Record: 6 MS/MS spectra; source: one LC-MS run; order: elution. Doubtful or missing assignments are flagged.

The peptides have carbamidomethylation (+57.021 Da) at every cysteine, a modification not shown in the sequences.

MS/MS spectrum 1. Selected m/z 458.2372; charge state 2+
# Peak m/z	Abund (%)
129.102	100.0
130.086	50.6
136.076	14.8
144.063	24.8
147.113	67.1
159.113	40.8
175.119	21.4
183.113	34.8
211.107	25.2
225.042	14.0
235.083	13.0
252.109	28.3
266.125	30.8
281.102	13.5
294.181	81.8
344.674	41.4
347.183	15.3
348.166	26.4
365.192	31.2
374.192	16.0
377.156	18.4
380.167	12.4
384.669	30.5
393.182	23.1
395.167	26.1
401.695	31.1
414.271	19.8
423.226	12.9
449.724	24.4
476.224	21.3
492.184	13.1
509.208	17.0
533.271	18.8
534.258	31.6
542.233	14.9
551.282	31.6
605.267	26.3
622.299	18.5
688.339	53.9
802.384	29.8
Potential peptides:
#1 LNHQEFK (confident)
From protein: Spectrin alpha chain, non-erythrocytic 1 (SPTAN1, Q13813)
Fragment assignments: y1-H2O at 129.10 | y2 at 294.18 | y1 at 147.11 | y5 at 688.34 | y1-NH3 at 130.09 | y5(2+) at 344.67 | y4 at 551.28 | y4-NH3 at 534.26 | b3 at 365.19 | y6(2+) at 401.70 | int HQ at 266.13 | y6 at 802.38 | int NH at 252.11 | b3-NH3 at 348.17 | b5-NH3 at 605.27 | int HQE at 395.17 | b2-NH3 at 211.11 | p-NH3(2+) at 449.72 | y6-NH3(2+) at 393.18 | b4-NH3 at 476.22 | y4-H2O at 533.27 | b5 at 622.30 | int HQE-H2O at 377.16 | int NHQE at 509.21 | b3-H2O at 347.18 | int HQEF at 542.23 | y3 at 423.23 | int NHQ at 380.17

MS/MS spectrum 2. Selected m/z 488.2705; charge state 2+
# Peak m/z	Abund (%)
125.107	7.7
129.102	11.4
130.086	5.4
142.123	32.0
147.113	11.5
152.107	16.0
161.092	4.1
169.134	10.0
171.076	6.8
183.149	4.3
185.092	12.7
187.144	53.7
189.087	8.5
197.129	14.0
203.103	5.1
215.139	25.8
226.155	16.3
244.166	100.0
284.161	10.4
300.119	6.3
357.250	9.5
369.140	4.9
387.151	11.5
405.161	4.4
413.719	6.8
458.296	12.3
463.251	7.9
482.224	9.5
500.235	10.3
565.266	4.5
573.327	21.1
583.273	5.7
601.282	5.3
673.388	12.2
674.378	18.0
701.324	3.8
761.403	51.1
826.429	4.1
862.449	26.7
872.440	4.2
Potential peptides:
#1 LTSTDTIPK (confident)
From protein: Protein 4.1 (EPB41, P11171)
Fragment assignments: y2 at 244.17 | a2 at 187.14 | y7 at 761.40 | y8 at 862.45 | b2 at 215.14 | y5 at 573.33 | y6 at 674.38 | y2-H2O at 226.16 | b2-H2O at 197.13 | y4 at 458.30 | y1 at 147.11 | y1-H2O at 129.10 | b3-H2O at 284.16 | b5-H2O at 500.24 | y3 at 357.25 | int TS at 189.09 | int TS-H2O at 171.08 | y1-NH3 at 130.09 | b6-H2O at 601.28 | int TSTD at 405.16 | int TS-CO at 161.09

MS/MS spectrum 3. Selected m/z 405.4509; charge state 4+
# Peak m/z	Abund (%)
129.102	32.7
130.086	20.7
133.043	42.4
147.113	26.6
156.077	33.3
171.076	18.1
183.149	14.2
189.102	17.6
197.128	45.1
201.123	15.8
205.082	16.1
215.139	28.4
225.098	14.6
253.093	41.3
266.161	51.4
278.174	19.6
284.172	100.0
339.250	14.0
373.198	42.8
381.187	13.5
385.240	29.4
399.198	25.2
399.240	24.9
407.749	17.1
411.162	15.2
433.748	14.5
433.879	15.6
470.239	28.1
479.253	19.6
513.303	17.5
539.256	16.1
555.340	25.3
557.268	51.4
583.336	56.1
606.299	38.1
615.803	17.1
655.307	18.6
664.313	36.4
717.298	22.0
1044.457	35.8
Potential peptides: no reliable match

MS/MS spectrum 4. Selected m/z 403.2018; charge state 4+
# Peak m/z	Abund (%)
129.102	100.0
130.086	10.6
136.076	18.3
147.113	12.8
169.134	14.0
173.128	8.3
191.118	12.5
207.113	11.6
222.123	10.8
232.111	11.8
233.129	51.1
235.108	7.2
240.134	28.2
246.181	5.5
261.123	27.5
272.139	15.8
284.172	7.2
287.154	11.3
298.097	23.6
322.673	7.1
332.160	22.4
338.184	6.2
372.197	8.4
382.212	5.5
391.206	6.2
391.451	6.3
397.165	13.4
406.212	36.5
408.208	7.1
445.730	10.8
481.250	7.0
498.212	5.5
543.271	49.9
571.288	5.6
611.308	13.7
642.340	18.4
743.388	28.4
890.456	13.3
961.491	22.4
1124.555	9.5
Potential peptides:
#1 MEKPYAFTVHCVK (confident)
From protein: Ceramide kinase (CERK, Q8TCT0)
Fragment assignments: y1-H2O at 129.10 | int PY-CO at 233.13 | y4 at 543.27 | y3 at 406.21 | y6 at 743.39 | int PY at 261.12 | int HC at 298.10 | y8 at 961.49 | int PYA at 332.16 | y5 at 642.34 | immonium Y at 136.08 | y4(2+) at 272.14 | y10(2+) at 611.31 | int VHC at 397.17 | y7 at 890.46 | y1 at 147.11 | y7(2+) at 445.73 | y1-NH3 at 130.09 | y9 at 1124.56 | y6(2+) at 372.20 | b4-NH3(2+) at 235.11 | y8(2+) at 481.25 | y11(4+) at 338.18 | int TVHC at 498.21 | y2 at 246.18

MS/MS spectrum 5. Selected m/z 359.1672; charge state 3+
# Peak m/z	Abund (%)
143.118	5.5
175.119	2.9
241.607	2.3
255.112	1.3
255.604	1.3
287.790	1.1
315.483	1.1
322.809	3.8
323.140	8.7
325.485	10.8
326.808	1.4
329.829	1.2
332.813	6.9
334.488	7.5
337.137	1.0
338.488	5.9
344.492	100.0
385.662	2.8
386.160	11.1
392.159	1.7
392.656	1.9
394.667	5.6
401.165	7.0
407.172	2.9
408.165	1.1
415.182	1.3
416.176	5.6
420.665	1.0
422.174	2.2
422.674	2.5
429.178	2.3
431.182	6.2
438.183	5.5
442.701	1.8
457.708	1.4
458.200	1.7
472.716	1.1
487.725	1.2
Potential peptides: unassigned

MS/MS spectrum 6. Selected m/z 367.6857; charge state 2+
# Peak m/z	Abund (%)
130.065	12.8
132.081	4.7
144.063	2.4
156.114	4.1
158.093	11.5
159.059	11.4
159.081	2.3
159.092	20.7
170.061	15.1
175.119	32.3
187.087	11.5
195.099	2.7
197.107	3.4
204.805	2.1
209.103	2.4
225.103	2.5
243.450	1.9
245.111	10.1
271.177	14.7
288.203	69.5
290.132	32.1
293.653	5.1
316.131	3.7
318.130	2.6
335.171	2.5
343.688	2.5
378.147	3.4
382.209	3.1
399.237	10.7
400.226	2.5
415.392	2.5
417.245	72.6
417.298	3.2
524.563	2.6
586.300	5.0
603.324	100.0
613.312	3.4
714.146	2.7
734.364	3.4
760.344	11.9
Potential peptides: no reliable match

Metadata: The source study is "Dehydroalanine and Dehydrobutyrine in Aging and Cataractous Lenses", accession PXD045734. Sample: Homo sapiens. Lens regions homogenized and split into water-soluble, urea-soluble and urea-insoluble fractions; reduced, alkylated, trypsin-digested, STAGE-tip cleaned; nanoLC C18 90-min gradient, Q Exactive Plus, data-dependent HCD MS/MS. Recorded for this sample: material: lens fiber cells; extract: urea-insoluble fraction. Protease for the digest: trypsin. Fragmented using HCD.